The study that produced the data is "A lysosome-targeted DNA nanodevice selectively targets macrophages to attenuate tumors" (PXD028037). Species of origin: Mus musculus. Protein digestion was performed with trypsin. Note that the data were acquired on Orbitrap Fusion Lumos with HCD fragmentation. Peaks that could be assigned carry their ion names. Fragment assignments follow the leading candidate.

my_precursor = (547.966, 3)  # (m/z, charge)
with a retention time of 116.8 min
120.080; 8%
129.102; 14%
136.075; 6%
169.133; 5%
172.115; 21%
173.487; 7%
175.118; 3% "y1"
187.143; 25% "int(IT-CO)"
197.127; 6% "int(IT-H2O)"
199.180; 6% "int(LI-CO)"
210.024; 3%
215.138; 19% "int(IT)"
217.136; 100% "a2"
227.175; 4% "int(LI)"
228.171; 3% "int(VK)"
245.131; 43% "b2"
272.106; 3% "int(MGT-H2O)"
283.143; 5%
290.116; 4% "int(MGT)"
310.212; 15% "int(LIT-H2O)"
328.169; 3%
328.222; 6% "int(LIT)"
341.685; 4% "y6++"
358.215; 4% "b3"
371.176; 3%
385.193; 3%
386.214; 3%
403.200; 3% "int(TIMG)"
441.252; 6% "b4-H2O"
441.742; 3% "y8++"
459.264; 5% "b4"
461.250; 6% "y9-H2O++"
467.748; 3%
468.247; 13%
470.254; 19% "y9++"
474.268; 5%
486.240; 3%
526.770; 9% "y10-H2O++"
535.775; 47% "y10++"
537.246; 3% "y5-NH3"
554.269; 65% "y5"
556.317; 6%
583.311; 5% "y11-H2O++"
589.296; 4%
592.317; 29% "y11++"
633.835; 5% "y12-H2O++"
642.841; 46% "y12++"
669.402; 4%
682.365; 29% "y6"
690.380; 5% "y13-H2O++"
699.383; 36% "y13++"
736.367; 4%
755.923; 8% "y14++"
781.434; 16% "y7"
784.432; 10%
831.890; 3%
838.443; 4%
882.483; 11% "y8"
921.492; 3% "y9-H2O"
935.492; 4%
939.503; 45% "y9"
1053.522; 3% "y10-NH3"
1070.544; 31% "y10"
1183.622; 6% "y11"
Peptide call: MLITIMGTVKPNAN[-17.0265]R - outside chance; else MLITIMGTVKPN[-17.0265]ANR - outside chance
Positional isomers that this scan does not fully resolve.